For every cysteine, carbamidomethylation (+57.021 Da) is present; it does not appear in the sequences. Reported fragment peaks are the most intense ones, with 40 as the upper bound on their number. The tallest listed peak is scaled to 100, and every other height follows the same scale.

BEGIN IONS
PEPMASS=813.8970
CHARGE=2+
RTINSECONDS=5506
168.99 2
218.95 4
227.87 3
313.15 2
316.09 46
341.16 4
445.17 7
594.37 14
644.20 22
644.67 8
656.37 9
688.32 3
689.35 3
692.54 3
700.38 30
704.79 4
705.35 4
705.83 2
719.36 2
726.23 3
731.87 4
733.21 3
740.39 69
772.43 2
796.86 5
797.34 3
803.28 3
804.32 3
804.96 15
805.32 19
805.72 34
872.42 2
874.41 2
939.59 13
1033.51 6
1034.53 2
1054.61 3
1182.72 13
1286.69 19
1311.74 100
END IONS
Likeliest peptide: AGVLPRPTFNEEPAE
Estimated probability: 0.99
Precursor error: -15.7 ppm
Matched intensity: 75%
Cleavages seen: 7 of 14
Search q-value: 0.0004
Organism: Desulfococcus multivorans
Order not fixed by the main ion series: A1-V3, P5-R6, P7-F9, N10-E11, P13-A14
Peak assignments:
1311.74  b12
740.39  b14²⁺
316.09  y3
700.38  y12²⁺
644.20  y11²⁺
1286.69  y11
804.96  precursor-H2O²⁺
594.37  b6
939.59  b9
1182.72  b11
656.37  b12²⁺
445.17  y4
1033.51  y9
341.16  b4
688.32  y6
1034.53  y9 isotope

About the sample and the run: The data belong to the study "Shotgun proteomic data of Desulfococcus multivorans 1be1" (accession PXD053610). Sampled organism(s): Desulfococcus multivorans DSM 2059. Sample details: strain: 1be1 (DSM 2059); material: cells; extract: whole-cell lysate, tryptic digest (soluble proteins, shotgun). Proteins were subjected to digestion with trypsin. Instrument for these spectra: Bruker Daltonics amaZon series. MS2 resolution: low (0.5 m/z tolerance).